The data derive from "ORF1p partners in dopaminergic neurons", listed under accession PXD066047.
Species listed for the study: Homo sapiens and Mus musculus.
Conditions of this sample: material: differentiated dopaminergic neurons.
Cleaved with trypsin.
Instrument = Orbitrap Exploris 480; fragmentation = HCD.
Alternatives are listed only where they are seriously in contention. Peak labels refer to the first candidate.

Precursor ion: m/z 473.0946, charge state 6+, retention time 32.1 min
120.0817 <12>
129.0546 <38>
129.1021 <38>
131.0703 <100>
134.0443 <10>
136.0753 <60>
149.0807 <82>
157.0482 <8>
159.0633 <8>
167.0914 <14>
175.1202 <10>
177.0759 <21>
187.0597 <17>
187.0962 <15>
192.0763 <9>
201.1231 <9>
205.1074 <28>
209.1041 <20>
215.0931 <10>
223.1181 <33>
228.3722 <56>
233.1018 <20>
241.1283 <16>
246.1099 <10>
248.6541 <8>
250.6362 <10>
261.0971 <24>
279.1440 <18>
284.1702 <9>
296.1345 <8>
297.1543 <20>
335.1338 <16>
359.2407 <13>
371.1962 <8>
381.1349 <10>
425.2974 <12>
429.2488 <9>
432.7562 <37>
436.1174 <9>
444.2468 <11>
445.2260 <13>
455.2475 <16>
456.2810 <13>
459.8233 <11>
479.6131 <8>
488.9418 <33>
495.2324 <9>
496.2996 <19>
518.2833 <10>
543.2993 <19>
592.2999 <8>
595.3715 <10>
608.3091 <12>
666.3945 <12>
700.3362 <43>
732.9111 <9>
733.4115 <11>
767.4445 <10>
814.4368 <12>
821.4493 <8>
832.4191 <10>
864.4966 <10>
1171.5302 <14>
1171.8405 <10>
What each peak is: y1 at 175.12 | y3 at 359.24 | y4 at 496.30 | y4^2+ at 248.65 | y5 at 595.37 | y6 at 666.39 | y7 at 767.44 | y8 at 864.50 | y8^2+ at 432.76 | b2 at 209.10 | b3 at 296.13 | b5 at 495.23 | b6 at 608.31 | b14^2+ at 732.91 | b14^3+ at 488.94 | b15^2+ at 814.44 | b15^3+ at 543.30 | b9-NH3^2+ at 444.25 | internal ASS at 246.11 | Imm-Y at 136.08 | b14^2+ isotope at 733.41
Ranked matches:
* AHSAQIAKPIRPGHYPASSPTAVHAIR (secure)
Modifications: none | Elemental formula: C126H201N41O34 | Calculated monoisotopic mass: 2832.5260 Da | Precursor mass error: -0.7 ppm | Matched intensity: 29% | Organism: Homo sapiens | Residues the ladder does not order: A1-H2, A4-Q5, A7-H14, P16-S19, A25-I26